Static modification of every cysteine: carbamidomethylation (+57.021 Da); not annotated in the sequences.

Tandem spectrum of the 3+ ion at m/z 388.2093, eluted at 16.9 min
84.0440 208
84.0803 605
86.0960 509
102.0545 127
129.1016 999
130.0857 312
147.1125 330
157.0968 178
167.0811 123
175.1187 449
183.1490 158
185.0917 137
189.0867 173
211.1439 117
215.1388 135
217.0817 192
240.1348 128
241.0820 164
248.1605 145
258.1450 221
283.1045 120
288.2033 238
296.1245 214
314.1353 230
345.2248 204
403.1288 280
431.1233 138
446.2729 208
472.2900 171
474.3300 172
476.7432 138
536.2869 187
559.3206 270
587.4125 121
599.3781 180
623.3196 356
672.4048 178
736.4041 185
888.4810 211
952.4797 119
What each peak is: {"y1 +K": 147.1125, "y4²⁺ +GM(ox)K": 240.1348, "y5 +G": 536.2869, "y6 +S": 623.3196, "y7 +L": 736.4041, "y9 +SE": 952.4797, "y9²⁺": 476.7432, "b2 +LP": 211.1439, "y1-H2O": 129.1016, "y1-NH3": 130.0857, "y5-CH4SO": 472.2900, "y6-CH4SO": 559.3206, "y7-CH4SO": 672.4048, "y9-CH4SO": 888.4810, "a2": 183.1490, "internal-LSG": 258.1450, "internal-PSE-H2O": 296.1245, "internal-PSE": 314.1353, "immonium E-H2O": 84.0440, "immonium K-NH3": 84.0803, "immonium L/I": 86.0960, "immonium E": 102.0545}
Sequence: LPSELSGGM(ox)KK
Certainty: 0.99
Other possibilities: none found
Theoretical neutral mass: 1161.6064 Da
Precursor mass error: -0.2 ppm
Explained intensity: 64%
Bond coverage: 6 of 10
Source protein: Protein TRIGALACTOSYLDIACYLGLYCEROL 3 (KIW84_033443, A0A9D4XVZ3)
Taxon: Pisum sativum
Order not fixed by the main ion series: L1-P2, S3-E4, G8-K10

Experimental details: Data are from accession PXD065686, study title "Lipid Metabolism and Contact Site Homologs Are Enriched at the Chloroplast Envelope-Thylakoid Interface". In terms of species, the sample is from Lathyrus oleraceus. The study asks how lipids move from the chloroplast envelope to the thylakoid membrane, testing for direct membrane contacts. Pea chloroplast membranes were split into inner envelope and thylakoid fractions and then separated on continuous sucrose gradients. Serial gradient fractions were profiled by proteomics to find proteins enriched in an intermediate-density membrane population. Proteolytic enzyme: trypsin. Instrument for these spectra: Orbitrap Eclipse.